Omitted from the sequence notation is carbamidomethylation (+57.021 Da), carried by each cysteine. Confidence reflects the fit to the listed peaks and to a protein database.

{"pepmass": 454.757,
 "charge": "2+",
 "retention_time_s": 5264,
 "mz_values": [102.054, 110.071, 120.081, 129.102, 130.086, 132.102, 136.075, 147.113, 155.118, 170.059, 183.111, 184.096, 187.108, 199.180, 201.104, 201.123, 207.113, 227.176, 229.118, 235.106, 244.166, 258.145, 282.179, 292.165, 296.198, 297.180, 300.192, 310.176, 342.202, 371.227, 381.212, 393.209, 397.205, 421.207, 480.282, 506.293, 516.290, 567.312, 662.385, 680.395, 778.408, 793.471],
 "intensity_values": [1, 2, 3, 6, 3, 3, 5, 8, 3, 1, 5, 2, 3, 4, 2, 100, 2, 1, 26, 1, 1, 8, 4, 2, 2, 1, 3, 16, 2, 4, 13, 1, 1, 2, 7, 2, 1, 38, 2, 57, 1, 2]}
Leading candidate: DLLEKYK
Reliability: high, 99%
Runners-up: -
Calculated mass: 907.5015 Da; Neutral mass: 907.499 Da
Peak identities:
147.113 → y1
310.176 → y2
567.312 → y4
680.395 → y5
229.118 → b2
342.202 → b3
129.102 → y1-H2O
130.086 → y1-NH3
292.165 → y2-H2O
662.385 → y5-H2O
201.123 → a2
199.180 → internal LL-CO
227.176 → internal LL
258.145 → internal EK
371.227 → internal LEK
421.207 → internal EKY
102.054 → E immonium
136.075 → Y immonium

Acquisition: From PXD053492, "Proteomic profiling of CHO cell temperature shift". Species sampled: Cricetulus griseus. Cleaved with trypsin. Mass spectrometer: Orbitrap Eclipse. Fragmentation method: HCD.